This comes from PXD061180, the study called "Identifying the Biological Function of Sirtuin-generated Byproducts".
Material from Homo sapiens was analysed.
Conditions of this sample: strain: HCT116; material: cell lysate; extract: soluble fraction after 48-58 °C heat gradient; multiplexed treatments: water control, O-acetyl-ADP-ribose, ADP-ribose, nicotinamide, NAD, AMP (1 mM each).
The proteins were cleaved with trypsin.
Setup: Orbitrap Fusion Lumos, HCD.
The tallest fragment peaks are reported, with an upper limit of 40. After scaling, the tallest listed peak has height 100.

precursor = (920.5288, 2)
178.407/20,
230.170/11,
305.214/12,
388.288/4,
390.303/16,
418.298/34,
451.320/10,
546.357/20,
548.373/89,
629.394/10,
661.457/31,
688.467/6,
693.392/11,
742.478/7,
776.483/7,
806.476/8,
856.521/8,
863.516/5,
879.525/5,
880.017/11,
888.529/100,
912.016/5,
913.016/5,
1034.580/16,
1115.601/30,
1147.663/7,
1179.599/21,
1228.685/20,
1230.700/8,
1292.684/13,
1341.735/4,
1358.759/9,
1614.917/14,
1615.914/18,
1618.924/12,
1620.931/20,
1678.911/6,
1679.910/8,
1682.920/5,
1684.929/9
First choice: (tmtpro)-IQM(ox)INGSDLPK(tmtpro)
Reliability: secure
Competing matches: none in contention
Modifications: a TMTpro tag on the N-terminus, oxidation on M3 and a TMTpro tag on K11
Elemental formula: C68[13C]14H140N16[15N]4O24S
Intensity explained: 76%
Backbone bonds with an ion: 9 of 10
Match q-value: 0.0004
Protein: Protein LTV1 homolog (LTV1, Q96GA3)
Residues: 402-412
Protein's organism: Homo sapiens
Stretches of unproven order: N5-G6
Assignments: [(888.529, "parent-CH4SO++"), (548.373, "y2"), (418.298, "b1"), (661.457, "y3"), (1115.601, "b8-CH4SO"), (1179.599, "b8"), (546.357, "b2"), (1228.685, "b9-CH4SO"), (1034.580, "y7"), (390.303, "a1"), (1292.684, "b9"), (305.214, "tag ion"), (693.392, "b3"), (629.394, "b3-CH4SO"), (451.320, "y1"), (1358.759, "y10-CH4SO"), (806.476, "b4"), (1230.700, "y9-CH4SO"), (856.521, "b5-CH4SO"), (776.483, "y4"), (1147.663, "y8"), (742.478, "b4-CH4SO"), (912.016, "parent-NH3++"), (863.516, "y5")]